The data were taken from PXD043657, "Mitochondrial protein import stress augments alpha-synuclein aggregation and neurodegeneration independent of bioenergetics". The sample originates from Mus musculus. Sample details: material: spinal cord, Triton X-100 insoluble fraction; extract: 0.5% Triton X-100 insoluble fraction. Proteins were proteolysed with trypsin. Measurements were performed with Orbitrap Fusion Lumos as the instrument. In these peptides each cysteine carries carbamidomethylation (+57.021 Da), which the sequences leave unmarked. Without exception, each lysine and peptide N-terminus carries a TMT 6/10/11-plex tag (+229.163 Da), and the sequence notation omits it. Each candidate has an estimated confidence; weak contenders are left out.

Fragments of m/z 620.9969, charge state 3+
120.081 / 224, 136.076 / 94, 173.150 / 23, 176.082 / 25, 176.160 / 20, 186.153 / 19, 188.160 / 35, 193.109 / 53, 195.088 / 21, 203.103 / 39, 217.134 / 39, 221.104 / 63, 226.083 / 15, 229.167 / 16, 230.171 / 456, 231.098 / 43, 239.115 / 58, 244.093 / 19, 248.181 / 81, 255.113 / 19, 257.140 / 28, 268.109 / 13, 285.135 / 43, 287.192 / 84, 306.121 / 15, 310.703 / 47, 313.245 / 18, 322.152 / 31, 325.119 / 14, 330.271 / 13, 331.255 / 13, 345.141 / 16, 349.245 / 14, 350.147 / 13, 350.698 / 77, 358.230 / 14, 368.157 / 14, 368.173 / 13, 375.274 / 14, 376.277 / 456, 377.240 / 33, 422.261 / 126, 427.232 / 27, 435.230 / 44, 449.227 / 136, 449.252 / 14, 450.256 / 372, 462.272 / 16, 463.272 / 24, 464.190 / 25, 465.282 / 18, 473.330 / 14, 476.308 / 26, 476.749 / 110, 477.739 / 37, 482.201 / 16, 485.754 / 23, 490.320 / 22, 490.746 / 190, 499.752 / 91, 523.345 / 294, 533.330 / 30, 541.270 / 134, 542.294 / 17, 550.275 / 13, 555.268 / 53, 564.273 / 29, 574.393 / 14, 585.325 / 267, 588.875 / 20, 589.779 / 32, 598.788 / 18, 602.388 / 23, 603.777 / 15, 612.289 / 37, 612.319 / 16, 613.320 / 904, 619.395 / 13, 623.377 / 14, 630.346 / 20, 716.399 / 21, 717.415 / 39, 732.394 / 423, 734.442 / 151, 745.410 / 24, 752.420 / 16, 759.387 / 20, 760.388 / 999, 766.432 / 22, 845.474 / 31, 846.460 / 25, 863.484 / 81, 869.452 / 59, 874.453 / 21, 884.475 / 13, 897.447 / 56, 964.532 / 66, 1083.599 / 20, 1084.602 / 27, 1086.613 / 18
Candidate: GYYFHTENPFK [0.99]
Formula: C84[13C]8H127N17[15N]2O22
Calculated monoisotopic mass: 1859.9612 Da
Error: +4.1 ppm
Matched intensity: 80%
Neutral mass: 1859.969 Da
Residues the ladder does not order: none
Peaks accounted for: 120.081 imm(F); 136.076 imm(Y); 203.103 TE-CO internal; 221.104 HT-H2O internal; 226.083 EN-H2O internal; 230.171 tag ion; 231.098 TE internal; 239.115 HT internal; 244.093 EN internal; 257.140 FH-CO internal; 285.135 FH internal; 287.192 b1; 310.703 y3 2+; 345.141 TEN internal; 350.147 HTE-H2O internal; 368.157 HTE internal; 376.277 y1; 422.261 a2; 449.227 b5 2+; 450.256 b2; 482.201 HTEN internal; 490.746 b6-H2O 2+; 499.752 b6 2+; 523.345 y2; 542.294 y7-H2O 2+; 555.268 b7-H2O 2+; 564.273 b7 2+; 585.325 a3; 602.388 y3-H2O; 612.289 b8-H2O 2+; 613.320 b3; 717.415 y4-NH3; 732.394 a4; 734.442 y4; 760.388 b4; 845.474 y5-H2O; 846.460 y5-NH3; 863.484 y5; 869.452 a5; 897.447 b5; 964.532 y6